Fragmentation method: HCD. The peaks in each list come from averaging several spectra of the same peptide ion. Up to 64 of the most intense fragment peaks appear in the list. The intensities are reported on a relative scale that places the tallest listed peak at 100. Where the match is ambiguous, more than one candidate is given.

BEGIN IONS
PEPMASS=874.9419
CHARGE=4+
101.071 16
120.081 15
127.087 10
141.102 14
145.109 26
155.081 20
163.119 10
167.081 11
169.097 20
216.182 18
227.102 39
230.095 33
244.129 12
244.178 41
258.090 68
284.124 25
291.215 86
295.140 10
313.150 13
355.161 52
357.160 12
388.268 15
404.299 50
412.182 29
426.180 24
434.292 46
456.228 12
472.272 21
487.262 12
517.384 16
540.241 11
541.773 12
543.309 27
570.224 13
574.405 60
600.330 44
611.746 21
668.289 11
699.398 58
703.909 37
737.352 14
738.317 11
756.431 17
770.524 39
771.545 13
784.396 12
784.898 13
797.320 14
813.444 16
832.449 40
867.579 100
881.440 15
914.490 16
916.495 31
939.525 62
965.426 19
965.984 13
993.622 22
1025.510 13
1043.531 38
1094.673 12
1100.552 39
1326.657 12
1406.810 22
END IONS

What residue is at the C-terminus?
The residue is lysine (K).

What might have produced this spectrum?
[iTRAQ4plex]-VPMAGVGGTEGPEQLPAPC[Carbamidomethyl]PSQTGS[Phospho]PPVGLIK[iTRAQ4plex] (confidence 95%)

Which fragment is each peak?
101.071: Q immonium | 127.087: internal GP-CO | 141.102: internal PA-CO | 145.109: cleaved tag | 155.081: internal GP | 169.097: internal PA | 216.182: a1 | 227.102: internal PE | 230.095: internal PC[Carbamidomethyl]-CO | 244.178: b1 | 258.090: internal PC[Carbamidomethyl] | 284.124: internal EGP | 291.215: y1 | 295.140: internal PSQ-H2O | 313.150: internal PSQ | 355.161: internal PEQ | 357.160: internal PMAG | 404.299: y2 | 412.182: internal GPEQ | 426.180: internal PAPC[Carbamidomethyl] | 434.292: y7²⁺ | 456.228: internal PMAGV | 472.272: b3 | 517.384: y3 | 543.309: b4 | 574.405: y4 | 600.330: b5 | 699.398: b6 | 703.909: y13-H3PO4²⁺ | 770.524: y6 | 813.444: b8 | 832.449: y15-H3PO4²⁺ | 867.579: y7 | 881.440: y15²⁺ | 914.490: b9 | 916.495: y17-H3PO4²⁺ | 993.622: y9-H3PO4 | 1043.531: b10 | 1094.673: y10-H3PO4 | 1100.552: b11 | 1326.657: b13 | 1406.810: y13-H3PO4